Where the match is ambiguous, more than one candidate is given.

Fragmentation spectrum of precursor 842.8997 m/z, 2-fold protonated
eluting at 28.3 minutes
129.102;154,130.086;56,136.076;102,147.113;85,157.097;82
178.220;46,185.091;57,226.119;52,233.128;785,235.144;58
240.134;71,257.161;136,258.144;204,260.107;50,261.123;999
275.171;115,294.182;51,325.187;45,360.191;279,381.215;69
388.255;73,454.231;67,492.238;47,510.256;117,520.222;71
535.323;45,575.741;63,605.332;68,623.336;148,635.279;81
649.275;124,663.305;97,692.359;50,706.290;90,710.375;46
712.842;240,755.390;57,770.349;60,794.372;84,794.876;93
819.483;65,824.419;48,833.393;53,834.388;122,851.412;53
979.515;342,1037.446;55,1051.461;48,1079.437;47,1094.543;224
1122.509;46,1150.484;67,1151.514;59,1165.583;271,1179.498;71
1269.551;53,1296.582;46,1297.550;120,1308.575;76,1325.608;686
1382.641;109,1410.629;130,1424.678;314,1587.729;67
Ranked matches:
1. PYVC[Carbamidomethyl]ADC[Carbamidomethyl]GRAFIQK (99%)
Modifications: carbamidomethylation on C4 and carbamidomethylation on C7
Chemical formula: C73H113N21O21S2
Theoretical neutral mass: 1683.7861 Da
Bonds covered: 12 of 13
Neutral mass: 1683.785 Da
Residues the ladder does not order: G8-R9
Annotated peaks: 147.113 (y1+), 275.171 (y2+), 388.255 (y3+), 535.323 (y4+), 819.483 (y7+), 979.515 (y8+), 1094.543 (y9+), 1165.583 (y10+), 1325.608 (y11+), 663.305 (y11++), 1424.678 (y12+), 712.842 (y12++), 1587.729 (y13+), 794.372 (y13++), 261.123 (b2+), 360.191 (b3+), 520.222 (b4+), 706.290 (b6+), 1079.437 (b9+), 1150.484 (b10+), 575.741 (b10++), 1297.550 (b11+), 649.275 (b11++), 1410.629 (b12+), 129.102 (y1-H2O+), 130.086 (y1-NH3+), 257.161 (y2-H2O+), 258.144 (y2-NH3+), 1308.575 (y11-NH3+), 233.128 (a2+), 1269.551 (a11+), 1382.641 (a12+), 834.388 (parent-NH3++), 260.107 (int VC[Carbamidomethyl]), 136.076 (imm. Y), 794.876 (y13++ isotope)

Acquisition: Sample details: run type: standard. Fragmentation = HCD. The peptides are synthetic standards.